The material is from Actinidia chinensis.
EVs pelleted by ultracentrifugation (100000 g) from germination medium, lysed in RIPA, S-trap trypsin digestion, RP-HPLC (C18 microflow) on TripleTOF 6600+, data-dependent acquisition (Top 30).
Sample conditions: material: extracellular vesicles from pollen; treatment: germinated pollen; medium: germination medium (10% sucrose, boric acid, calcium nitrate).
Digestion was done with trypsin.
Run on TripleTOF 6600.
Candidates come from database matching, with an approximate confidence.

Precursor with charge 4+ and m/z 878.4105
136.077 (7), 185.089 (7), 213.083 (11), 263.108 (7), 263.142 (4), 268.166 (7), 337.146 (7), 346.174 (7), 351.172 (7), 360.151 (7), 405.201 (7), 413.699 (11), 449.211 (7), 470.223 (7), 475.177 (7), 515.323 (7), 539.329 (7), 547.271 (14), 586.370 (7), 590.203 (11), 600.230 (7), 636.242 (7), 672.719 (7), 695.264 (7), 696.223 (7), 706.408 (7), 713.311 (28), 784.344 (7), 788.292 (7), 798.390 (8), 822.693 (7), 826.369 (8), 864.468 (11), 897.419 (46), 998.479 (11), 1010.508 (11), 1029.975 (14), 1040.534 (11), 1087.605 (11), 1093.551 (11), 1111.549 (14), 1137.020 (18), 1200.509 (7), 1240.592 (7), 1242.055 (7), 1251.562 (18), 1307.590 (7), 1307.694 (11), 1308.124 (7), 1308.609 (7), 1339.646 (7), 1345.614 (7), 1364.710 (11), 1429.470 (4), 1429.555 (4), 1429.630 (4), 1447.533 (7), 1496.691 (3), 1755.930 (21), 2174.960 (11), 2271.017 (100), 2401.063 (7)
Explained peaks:
351.17: b3
360.15: internal-PDF
413.70: b7^2+
449.21: b8^2+
475.18: internal-PDFD
515.32: y5
547.27: b10-H2O^2+
586.37: y6
590.20: internal-PDFDD
713.31: b6
864.47: y8
897.42: b8
1010.51: b9
1029.98: y19^2+
1093.55: b10-H2O
1111.55: b10
1240.59: b11
1242.06: y23-H2O^2+
1307.59: y24^2+
1307.69: y12
1364.71: y13
2271.02: y21
Proposed sequence: NVHTTC(cam)LAITEPDFDDESTGDKEAFMAGVLAR, strong, 90%
Monoisotopic mass: 3509.6079 Da; Explained intensity: 53%; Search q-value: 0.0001; Taxon: Actinidia chinensis; Measured neutral mass: 3509.613 Da; Order not shown by the fragments: N1-H3, T4-C6, P12-D13, F14-T19, D21-A24, F25-M26, G28-R32